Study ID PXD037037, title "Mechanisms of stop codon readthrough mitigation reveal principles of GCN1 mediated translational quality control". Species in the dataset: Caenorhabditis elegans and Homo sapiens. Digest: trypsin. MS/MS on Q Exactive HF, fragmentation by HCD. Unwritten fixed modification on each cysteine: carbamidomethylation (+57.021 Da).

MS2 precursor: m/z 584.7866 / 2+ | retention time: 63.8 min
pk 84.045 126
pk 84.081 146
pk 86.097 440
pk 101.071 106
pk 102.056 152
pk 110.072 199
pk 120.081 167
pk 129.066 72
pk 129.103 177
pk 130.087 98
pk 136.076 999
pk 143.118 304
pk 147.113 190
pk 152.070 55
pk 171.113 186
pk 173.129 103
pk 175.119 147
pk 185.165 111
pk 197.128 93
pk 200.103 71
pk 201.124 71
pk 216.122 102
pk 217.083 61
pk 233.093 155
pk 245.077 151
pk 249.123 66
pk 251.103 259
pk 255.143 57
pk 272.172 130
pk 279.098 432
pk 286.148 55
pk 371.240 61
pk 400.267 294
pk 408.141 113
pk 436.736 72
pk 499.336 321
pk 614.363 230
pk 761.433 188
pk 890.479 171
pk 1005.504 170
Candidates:
1. YDEFDVPRK - firm, 99%
Modifications: none
Precursor error: +2.2 ppm
Share of listed intensity explained: 65%
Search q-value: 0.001
Source protein: FIP (Fungus-Induced Protein) Related (CELE_ZK813.3, Q23604)
Residues: 58-66
Taxon: Caenorhabditis elegans
Order taken from the database: P7-R8
Fragment matches: 84.045 (Imm-E-H2O), 84.081 (Imm-K-NH3), 102.056 (Imm-E), 120.081 (Imm-F), 129.103 (y_1-H2O), 130.087 (y_1-NH3), 136.076 (Imm-Y), 147.113 (y_1), 197.128 (internal VP), 217.083 (internal DE-CO), 245.077 (internal DE), 251.103 (a_2), 279.098 (b_2), 400.267 (y_3), 408.141 (b_3), 436.736 (y_7-H2O++), 499.336 (y_4), 614.363 (y_5), 761.433 (y_6), 890.479 (y_7), 1005.504 (y_8)